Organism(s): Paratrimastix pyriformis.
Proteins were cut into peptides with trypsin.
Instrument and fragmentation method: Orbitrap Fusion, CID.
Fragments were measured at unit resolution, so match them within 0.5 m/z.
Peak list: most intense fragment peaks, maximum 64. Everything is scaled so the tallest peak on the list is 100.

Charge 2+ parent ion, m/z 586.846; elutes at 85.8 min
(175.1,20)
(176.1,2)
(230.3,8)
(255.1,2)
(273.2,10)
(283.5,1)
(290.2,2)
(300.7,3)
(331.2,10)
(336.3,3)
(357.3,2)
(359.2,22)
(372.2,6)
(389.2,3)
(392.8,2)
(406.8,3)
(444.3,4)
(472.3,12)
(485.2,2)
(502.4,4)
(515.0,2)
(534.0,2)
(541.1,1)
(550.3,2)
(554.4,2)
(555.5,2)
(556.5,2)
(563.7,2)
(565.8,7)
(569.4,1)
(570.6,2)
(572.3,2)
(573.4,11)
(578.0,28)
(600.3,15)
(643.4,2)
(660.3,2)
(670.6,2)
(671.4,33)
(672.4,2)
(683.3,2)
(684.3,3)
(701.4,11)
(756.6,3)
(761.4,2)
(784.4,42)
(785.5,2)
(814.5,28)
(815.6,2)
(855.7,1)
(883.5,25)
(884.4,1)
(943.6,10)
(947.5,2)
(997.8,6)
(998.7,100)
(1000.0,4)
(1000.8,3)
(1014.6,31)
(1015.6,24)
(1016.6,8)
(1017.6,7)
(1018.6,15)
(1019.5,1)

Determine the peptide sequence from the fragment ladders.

Precursor at m/z 586.846 and 2+, hence neutral mass 1171.677 Da.

y ladder as read from the C-terminus, with water plus a proton (19.018) as the base:
y1 175.1: +156.1 = R
y2 290.2: +115.1 = D
y3 389.2: +99.0 = V
y4 502.4: +113.2 = L/I
y5 573.4: +71.0 = A
y6 701.4: +128.0 = Q
y7 814.5: +113.1 = L/I
The last y ion falls 358.2 short of MH+, which corresponds to E with the terminal +229.16

b series, reading in from the N-terminus, initial value a proton (1.007):
b1 359.2: +358.2 = E with the terminal +229.16
b2 472.3: +113.1 = L/I
b3 600.3: +128.0 = Q
b4 671.4: +71.1 = A
b5 784.4: +113.0 = L/I
b6 883.5: +99.1 = V
b7 998.7: +115.2 = D
MH+ less water exceeds the last b ion by 156.0, corresponding to R

For the matched peptide, [TMT6plex]-ELQALVDR, the calculated mass is 1171.676 Da. Caveat: nothing in these steps tells L from I.

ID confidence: firm, 99%
Explained peaks: {"b7": 998.7, "b5": 784.4, "b4": 671.4, "y7": 814.5, "precursor-H2O²⁺": 578.0, "b6": 883.5, "b1": 359.2, "y1": 175.1, "b3": 600.3, "b2": 472.3, "y5": 573.4, "y6": 701.4, "y2-NH3": 273.2, "a1": 331.2, "y3-NH3": 372.2, "a2": 444.3, "y4": 502.4, "y3": 389.2, "y6-NH3": 684.3, "y2": 290.2, "b5 iso1": 785.5, "y4-NH3": 485.2, "y7 iso1": 815.6, "b4 iso1": 672.4, "b6 iso1": 884.4}